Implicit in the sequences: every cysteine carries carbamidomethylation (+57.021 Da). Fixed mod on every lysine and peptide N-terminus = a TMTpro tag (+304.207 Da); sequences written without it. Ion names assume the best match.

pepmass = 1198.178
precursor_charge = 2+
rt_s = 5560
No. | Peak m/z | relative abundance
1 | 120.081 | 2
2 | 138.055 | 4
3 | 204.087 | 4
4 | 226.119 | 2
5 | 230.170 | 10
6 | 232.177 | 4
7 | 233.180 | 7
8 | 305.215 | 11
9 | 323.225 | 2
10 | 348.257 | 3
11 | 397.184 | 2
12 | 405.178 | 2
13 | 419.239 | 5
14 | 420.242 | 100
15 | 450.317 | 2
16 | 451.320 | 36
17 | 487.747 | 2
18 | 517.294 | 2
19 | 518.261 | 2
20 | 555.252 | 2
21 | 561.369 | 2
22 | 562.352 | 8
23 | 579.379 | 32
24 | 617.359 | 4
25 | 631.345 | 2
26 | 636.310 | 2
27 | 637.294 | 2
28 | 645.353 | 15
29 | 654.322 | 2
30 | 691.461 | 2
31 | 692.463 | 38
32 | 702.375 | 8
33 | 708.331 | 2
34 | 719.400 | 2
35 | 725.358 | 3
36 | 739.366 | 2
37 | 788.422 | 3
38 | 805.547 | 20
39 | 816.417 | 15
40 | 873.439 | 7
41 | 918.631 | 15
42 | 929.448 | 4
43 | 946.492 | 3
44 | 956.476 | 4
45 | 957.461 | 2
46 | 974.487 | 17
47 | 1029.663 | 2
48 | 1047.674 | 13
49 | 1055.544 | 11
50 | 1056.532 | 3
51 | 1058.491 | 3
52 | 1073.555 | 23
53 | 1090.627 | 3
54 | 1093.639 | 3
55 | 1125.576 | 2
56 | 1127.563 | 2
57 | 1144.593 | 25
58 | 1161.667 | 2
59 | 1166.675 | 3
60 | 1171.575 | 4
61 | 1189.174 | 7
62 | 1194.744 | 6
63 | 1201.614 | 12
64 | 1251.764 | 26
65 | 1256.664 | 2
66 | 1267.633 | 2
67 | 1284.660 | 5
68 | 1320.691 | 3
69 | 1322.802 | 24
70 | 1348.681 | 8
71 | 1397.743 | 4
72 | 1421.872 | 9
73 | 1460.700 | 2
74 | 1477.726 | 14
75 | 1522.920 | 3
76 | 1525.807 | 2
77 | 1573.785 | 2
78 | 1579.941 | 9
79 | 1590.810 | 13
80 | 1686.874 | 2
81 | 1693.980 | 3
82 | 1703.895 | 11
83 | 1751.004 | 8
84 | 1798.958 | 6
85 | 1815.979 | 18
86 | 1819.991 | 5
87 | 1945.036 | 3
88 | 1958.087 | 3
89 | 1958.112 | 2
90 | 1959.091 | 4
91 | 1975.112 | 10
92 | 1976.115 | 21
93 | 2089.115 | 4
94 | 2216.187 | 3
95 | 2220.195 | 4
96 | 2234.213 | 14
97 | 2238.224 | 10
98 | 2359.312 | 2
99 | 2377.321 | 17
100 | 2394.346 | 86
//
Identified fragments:
420.242: b1
692.463: y3
451.320: y1
579.379: y2
1251.764: y8
1144.593: b9
1322.802: y9
1073.555: b8
1976.115: y16
805.547: y4
974.487: b7
918.631: y5
645.353: b3
816.417: b5
1477.726: b12
1590.810: b13
1047.674: y6
1201.614: b10
305.215: tag ion
1055.544: b8-H2O
1703.895: b14
1579.941: y12
1421.872: y10
562.352: y2-NH3
1348.681: b11
702.375: b4
1751.004: y14
1189.174: p-H2O^2+
873.439: b6
1194.744: y7
1798.958: b15-H2O
617.359: a3
956.476: b7-H2O
1959.091: y16-NH3
1320.691: a11
946.492: a7
1693.980: y13
1522.920: y11
788.422: a5
1945.036: b16
1056.532: b8-NH3
226.119: int. PQ
561.369: y2-H2O
397.184: int. PQGN
517.294: b2
1958.112: y16-H2O
1127.563: b9-NH3
1029.663: y6-H2O
405.178: int. AGFE
1460.700: b12-NH3
120.081: imm F
1686.874: b14-NH3
555.252: int. PQGNGT
957.461: b7-NH3
1573.785: b13-NH3
Possible peptides: {"DPQGNGTVAGFELLLQK": "99%"}
Modified residues: only the fixed ones; Chemical formula: C95[13C]14H177N23[15N]4O32; Theoretical neutral mass: 2394.3404 Da; Intensity explained: 69%; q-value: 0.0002; Stretches of unproven order: none

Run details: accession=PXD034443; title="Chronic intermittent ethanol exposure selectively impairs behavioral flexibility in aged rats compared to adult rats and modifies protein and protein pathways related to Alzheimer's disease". This sample is of Rattus norvegicus origin. Sample conditions: material: hippocampus; time: aged (70 weeks old at start); tmt mix: ethanol gavage and water gavage rats; fraction: 8. The digestion used trypsin. MS instrument: Q Exactive HF.